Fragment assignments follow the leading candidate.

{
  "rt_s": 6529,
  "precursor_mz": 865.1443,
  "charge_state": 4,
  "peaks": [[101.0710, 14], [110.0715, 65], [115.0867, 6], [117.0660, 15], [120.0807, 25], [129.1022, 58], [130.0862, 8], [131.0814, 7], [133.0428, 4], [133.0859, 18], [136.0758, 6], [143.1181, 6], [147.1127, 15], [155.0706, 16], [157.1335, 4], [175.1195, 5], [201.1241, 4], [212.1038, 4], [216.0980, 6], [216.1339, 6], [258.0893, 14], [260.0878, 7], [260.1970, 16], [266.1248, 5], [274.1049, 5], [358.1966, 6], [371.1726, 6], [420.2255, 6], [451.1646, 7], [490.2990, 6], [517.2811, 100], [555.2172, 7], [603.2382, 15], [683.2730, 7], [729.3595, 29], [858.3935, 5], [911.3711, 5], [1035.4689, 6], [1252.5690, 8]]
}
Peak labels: 147.1127 (y1+) | 260.1970 (y2+) | 420.2255 (y3+) | 517.2811 (y4+) | 729.3595 (y6+) | 858.3935 (y7+) | 260.0878 (b2+) | 555.2172 (b5+) | 683.2730 (b6+) | 1252.5690 (b11+) | 129.1022 (y1-H2O+) | 130.0862 (y1-NH3+) | 117.0660 (a1+) | 216.0980 (internal-SQ) | 216.1339 (internal-SK) | 258.0893 (internal-PC[Carbamidomethyl]) | 266.1248 (internal-HQ) | 274.1049 (internal-DSA) | 371.1726 (internal-PC[Carbamidomethyl]L) | 101.0710 (imm(Q)) | 110.0715 (imm(H)) | 120.0807 (imm(F)) | 133.0428 (imm(C(cam)))
Top hit: [Carbamidomethyl]-SDSAHQIDEVLHFNEFSQNESKEPDPC[Carbamidomethyl]LK
P(correct): 35%
Close rivals: anything else, probability 65%
Precursor neutral mass: 3456.548 Da

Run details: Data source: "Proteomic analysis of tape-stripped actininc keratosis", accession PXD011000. Biological source: Homo sapiens. Sample conditions: material: skin stratum corneum (tape strip); clinical group: normal skin. The sample was digested using trypsin. Instrument: Q Exactive (fragmentation by HCD).